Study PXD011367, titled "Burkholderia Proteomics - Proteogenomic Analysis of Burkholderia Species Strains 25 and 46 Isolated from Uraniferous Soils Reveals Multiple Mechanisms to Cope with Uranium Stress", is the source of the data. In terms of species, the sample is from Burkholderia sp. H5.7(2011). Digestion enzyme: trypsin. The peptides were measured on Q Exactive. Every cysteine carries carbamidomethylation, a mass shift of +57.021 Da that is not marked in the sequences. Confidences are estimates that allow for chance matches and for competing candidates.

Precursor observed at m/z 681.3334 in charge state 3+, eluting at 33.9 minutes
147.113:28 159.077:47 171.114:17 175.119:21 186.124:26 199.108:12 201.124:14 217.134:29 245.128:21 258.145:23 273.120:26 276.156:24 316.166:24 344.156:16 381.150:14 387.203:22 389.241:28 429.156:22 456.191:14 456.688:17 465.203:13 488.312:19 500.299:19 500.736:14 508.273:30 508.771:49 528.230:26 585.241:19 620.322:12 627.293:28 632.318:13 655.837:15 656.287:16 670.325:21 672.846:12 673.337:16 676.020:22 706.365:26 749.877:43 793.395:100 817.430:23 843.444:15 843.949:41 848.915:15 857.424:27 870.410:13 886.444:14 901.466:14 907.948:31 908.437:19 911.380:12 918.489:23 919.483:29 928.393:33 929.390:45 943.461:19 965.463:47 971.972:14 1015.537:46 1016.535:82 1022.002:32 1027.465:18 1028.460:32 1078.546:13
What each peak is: y1 = 147.113; y2 = 276.156; y3 = 389.241; y4 = 488.312; y7 = 817.430; y8 = 918.489; y9 = 1015.537; y9 2+ = 508.273; b2 = 159.077; b3 = 273.120; b4 = 344.156; b9 = 928.393; b10 = 1027.465; y2-H2O = 258.145; y8-NH3 = 901.466; b9-NH3 = 911.380; b9-NH3 2+ = 456.191; a3 = 245.128; int HQD = 381.150; int PTDDV = 528.230
Peptide: TGNAGFHQDVPTDDVVIEK - confident
PTMs: none
Chemical formula: C88H136N24O32
Theoretical neutral mass: 2040.9752 Da
Precursor error: +1.5 ppm
Intensity explained: 30%
Cleavages seen: 11 of 18
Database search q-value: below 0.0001
Measured neutral mass: 2040.978 Da
Order taken from the database: T1-G2, G5-D9, D13-V15